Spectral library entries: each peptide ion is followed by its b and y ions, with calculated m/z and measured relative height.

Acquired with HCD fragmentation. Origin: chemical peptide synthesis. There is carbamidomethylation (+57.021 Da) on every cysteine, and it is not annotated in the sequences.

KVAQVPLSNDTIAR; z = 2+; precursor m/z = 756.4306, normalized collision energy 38
175.119  30.9 y(1)
228.171  4.6 b(2)
246.156  1.2 y(2)
299.208  3.4 b(3)
427.266  1.9 b(4)
460.288  20.8 y(4)
493.767  2.4 y(9) 2+
526.335  4.6 b(5)
575.315  1.4 y(5)
689.358  2.2 y(6)
776.390  6.7 y(7)
889.474  4.5 y(8)
986.527  100.0 y(9)
1085.595  11.6 y(10)
1213.654  5.6 y(11)
1284.691  19.0 y(12)
1383.759  4.0 y(13)

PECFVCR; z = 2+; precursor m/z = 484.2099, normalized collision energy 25
175.119  16.3 y(1)
227.103  58.4 b(2)
335.150  18.8 y(2)
387.133  14.8 b(3)
434.218  15.1 y(3)
581.286  30.2 y(4)
741.317  100.0 y(5)
870.360  35.9 y(6)

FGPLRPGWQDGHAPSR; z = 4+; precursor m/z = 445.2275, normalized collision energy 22
175.119  0.3 y(1)
180.106  0.3 y(3) 2+
205.097  17.6 b(2)
284.154  1.3 y(5) 2+
286.171  1.3 b(5) 2+
302.150  0.4 b(3)
312.664  9.2 y(6) 2+
359.204  6.5 y(3)
370.178  0.3 y(7) 2+
403.192  0.6 y(11) 3+
430.241  4.3 y(4)
434.207  0.7 y(8) 2+
450.223  1.5 b(12) 3+
455.225  3.5 y(12) 3+
473.902  0.7 b(13) 3+
492.920  5.7 y(13) 3+
525.271  100.0 y(14) 3+
544.278  97.2 y(15) 3+
567.300  1.2 y(5)
571.335  1.5 b(5)
577.791  2.0 b(10) 2+
604.284  3.5 y(11) 2+
624.321  0.5 y(6)
682.334  0.6 y(12) 2+
739.348  1.2 y(7)